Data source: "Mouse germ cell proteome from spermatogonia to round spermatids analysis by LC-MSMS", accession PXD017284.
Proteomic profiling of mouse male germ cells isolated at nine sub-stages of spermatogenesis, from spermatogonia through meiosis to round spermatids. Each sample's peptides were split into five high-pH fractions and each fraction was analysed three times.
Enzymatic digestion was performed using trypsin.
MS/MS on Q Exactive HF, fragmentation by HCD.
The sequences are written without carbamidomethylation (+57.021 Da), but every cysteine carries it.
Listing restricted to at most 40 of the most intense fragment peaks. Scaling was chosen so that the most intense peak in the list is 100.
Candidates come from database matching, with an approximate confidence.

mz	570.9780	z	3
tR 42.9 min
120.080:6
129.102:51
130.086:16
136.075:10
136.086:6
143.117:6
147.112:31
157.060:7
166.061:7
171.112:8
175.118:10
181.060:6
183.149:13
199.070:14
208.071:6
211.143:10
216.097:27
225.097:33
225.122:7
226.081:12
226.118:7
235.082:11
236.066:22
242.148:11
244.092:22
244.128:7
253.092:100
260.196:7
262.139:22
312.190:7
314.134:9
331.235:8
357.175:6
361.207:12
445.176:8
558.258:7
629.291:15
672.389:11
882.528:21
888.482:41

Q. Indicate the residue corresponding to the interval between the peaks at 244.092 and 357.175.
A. For a gap of 113.083, the match is leucine or isoleucine (L/I), with residue mass 113.084.

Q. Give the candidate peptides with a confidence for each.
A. NELQTDKPITPLVDK (0.99)

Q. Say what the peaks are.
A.
129.10 y1-H2O
130.09 y1-NH3
147.11 y1
216.10 a2
226.08 b2-H2O
244.09 b2
244.13 y2-H2O
262.14 y2
312.19 int(PIT)
357.18 b3
361.21 y3
672.39 y6
882.53 y8

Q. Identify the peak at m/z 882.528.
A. m/z: 882.528 | Ion: y8 | Description: the last 8 residues (PITPLVDK), charge 1+

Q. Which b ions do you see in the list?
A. b2 and b3.

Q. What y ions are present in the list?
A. y1, y2, y3, y6 and y8.